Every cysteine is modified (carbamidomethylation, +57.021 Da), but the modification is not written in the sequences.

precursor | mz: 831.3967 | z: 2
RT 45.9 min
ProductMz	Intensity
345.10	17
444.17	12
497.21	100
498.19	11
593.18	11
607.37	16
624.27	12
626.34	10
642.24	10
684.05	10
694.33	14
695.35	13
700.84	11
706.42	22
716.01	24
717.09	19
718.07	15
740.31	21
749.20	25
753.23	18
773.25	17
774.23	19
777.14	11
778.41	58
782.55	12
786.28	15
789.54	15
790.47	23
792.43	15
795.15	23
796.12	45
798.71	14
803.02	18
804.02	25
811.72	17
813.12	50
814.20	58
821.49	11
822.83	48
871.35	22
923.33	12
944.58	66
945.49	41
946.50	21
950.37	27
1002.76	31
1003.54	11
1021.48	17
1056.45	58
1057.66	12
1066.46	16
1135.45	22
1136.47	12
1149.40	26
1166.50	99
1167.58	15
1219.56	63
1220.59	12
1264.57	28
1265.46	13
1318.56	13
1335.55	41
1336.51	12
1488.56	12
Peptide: GVGIAENADELEETSK (0.99)
Modified residues: none
Monoisotopic mass: 1660.7792 Da
Share of listed intensity explained: 21%
Peak identities:
- y(5), 593.18
- b(7)-NH3, 624.27
- b(8)-H2O, 694.33
- y(6), 706.42
- y(14) 2+, 753.23
- y(15) 2+, 803.02
- precursor-H2O 2+, 822.83
- y(8), 950.37
- y(9), 1021.48
- y(10), 1135.45
- y(10) isotope, 1136.47
- y(11), 1264.57
- y(11) isotope, 1265.46
- y(12)-NH3, 1318.56
- y(12), 1335.55
- y(12) isotope, 1336.51

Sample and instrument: The proteins were cleaved with trypsin. Acquired with CID fragmentation. MS2 resolution: low (0.5 m/z tolerance).